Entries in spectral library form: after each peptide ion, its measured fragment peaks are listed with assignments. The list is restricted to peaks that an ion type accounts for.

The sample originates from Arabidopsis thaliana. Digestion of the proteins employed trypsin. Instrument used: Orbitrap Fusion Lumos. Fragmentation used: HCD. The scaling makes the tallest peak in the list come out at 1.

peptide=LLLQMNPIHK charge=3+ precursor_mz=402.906
<pre>
110.071: 0.32 <imm. H>
129.102: 0.57 <y1-H2O>
130.086: 0.23 <y1-NH3>
147.113: 0.52 <y1>
199.181: 1.00 <a2>
227.176: 0.43 <b2>
266.162: 0.19 <y2-H2O>
284.173: 0.50 <y2>
348.203: 0.08 <int. PIH>
425.719: 0.19 <y7-NH3(2+)>
494.310: 0.57 <y4>
591.326: 0.08 <y5-NH3>
608.355: 0.15 <y5>
739.393: 0.42 <y6>
850.427: 0.17 <y7-NH3>
867.456: 0.15 <y7>
</pre>
Conf.: very high

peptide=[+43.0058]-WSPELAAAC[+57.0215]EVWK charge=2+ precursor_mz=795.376
<pre>
147.113: 0.13 <y1>
157.098: 0.05 <int. SP-CO>
159.092: 0.31 <imm. W>
185.092: 0.08 <int. SP>
199.108: 0.31 <int. PE-CO>
202.098: 0.14 <a1>
227.103: 0.89 <int. PE>
230.093: 0.31 <b1>
290.082: 0.05 <int. C[+57.0215]E>
296.125: 0.14 <int. SPE-H2O>
314.136: 0.23 <int. SPE>
316.167: 0.05 <y2-NH3>
317.126: 0.14 <b2>
333.193: 0.45 <y2>
340.188: 0.48 <int. PEL>
361.118: 0.07 <int. AC[+57.0215]E>
389.151: 0.09 <int. C[+57.0215]EV>
411.225: 0.21 <int. PELA>
427.220: 0.09 <int. SPEL>
432.156: 0.08 <int. AAC[+57.0215]E>
432.262: 0.14 <y3>
460.188: 0.08 <int. AC[+57.0215]EV>
482.263: 0.10 <int. PELAA>
525.211: 0.04 <b4-H2O>
543.222: 0.10 <b4>
553.300: 0.07 <int. PELAAA>
561.305: 0.10 <y4>
628.313: 0.06 <y11-H2O(2+)>
637.319: 0.43 <y11(2+)>
656.309: 0.05 <b5>
721.337: 0.30 <y5>
792.374: 0.51 <y6>
863.411: 0.84 <y7>
934.448: 1.00 <y8>
1047.531: 0.71 <y9>
1158.561: 0.04 <y10-H2O>
1176.573: 0.27 <y10>
1273.626: 0.53 <y11>
1360.655: 0.22 <y12>
</pre>
Conf.: high

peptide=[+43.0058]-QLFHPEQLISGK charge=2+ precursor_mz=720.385
<pre>
129.103: 0.31 <y1-H2O>
130.087: 0.13 <y1-NH3>
147.113: 0.35 <y1>
172.072: 0.53 <b1>
204.135: 0.30 <y2>
285.157: 0.54 <b2>
291.167: 0.73 <y3>
355.159: 0.14 <int. PEQ>
404.250: 0.16 <y4>
468.247: 0.18 <int. PEQL>
504.778: 0.18 <y9(2+)>
541.287: 0.09 <a4>
569.284: 0.26 <b4>
578.313: 0.08 <y10(2+)>
581.331: 0.09 <int. PEQLI>
645.391: 0.08 <y6>
711.874: 0.14 <p-NH3(2+)>
712.374: 0.14 <p-NH3(2+)+i>
871.489: 1.00 <y8>
923.438: 0.15 <b7>
990.530: 0.10 <y9-H2O>
1008.544: 0.25 <y9>
1036.519: 0.18 <b8>
1149.599: 0.09 <b9>
</pre>
Conf.: high